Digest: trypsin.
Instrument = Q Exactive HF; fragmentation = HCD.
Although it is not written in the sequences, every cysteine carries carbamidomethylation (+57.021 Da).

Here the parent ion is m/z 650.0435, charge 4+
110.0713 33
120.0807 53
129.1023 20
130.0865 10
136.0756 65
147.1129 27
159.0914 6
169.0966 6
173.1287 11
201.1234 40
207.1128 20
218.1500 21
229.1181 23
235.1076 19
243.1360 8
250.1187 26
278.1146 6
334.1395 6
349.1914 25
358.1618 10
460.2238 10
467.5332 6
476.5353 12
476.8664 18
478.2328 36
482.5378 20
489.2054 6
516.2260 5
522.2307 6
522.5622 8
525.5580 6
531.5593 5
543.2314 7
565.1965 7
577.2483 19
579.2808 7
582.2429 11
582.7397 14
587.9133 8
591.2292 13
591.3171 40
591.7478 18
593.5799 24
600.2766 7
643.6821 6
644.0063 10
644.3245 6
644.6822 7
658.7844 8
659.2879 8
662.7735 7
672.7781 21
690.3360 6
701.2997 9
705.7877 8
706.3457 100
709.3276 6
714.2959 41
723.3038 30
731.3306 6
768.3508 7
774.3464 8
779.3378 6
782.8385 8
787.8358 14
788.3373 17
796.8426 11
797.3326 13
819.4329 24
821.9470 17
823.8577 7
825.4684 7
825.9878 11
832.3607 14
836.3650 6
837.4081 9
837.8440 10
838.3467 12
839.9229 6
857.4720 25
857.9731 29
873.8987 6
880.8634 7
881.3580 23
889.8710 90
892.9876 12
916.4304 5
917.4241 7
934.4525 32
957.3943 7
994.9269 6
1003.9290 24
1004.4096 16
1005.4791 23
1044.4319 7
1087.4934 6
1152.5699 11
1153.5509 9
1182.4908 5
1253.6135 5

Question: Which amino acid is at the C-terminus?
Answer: That is lysine (K).

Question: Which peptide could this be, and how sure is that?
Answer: NYQHHNYSHYTFADLDLEMAK 0.99

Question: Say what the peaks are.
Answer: [(706.3457, "y6"), (889.8710, "b14++"), (136.0756, "Imm-Y"), (120.0807, "Imm-F"), (714.2959, "b11-H2O++"), (591.3171, "y5"), (201.1234, "y2-NH3"), (478.2328, "y4"), (110.0713, "Imm-H"), (934.4525, "y8"), (723.3038, "b11++"), (147.1129, "y1"), (250.1187, "a2"), (349.1914, "y3"), (819.4329, "y7"), (593.5799, "b14+++"), (1003.9290, "b16++"), (881.3580, "b14-NH3++"), (1005.4791, "y9"), (229.1181, "internal DL"), (218.1500, "y2"), (672.7781, "b10++"), (482.5378, "b11+++"), (129.1023, "y1-H2O"), (788.3373, "b12-NH3++"), (832.3607, "b13++"), (582.7397, "b9-NH3++"), (787.8358, "b12-H2O++"), (1152.5699, "y10"), (582.2429, "b9-H2O++"), (796.8426, "b12++"), (130.0865, "y1-NH3"), (460.2238, "y4-H2O"), (358.1618, "internal DLE"), (243.1360, "internal LE"), (768.3508, "y13-H2O++"), (543.2314, "b4"), (917.4241, "y8-NH3"), (880.8634, "b14-H2O++"), (823.8577, "b13-NH3++"), (957.3943, "b7"), (1044.4319, "b8"), (1087.4934, "y18-H2O++"), (278.1146, "b2"), (489.2054, "internal DLEM"), (731.3306, "y18+++"), (994.9269, "b16-H2O++"), (334.1395, "internal FAD"), (916.4304, "y8-H2O"), (1253.6135, "y11"), (531.5593, "b12+++")]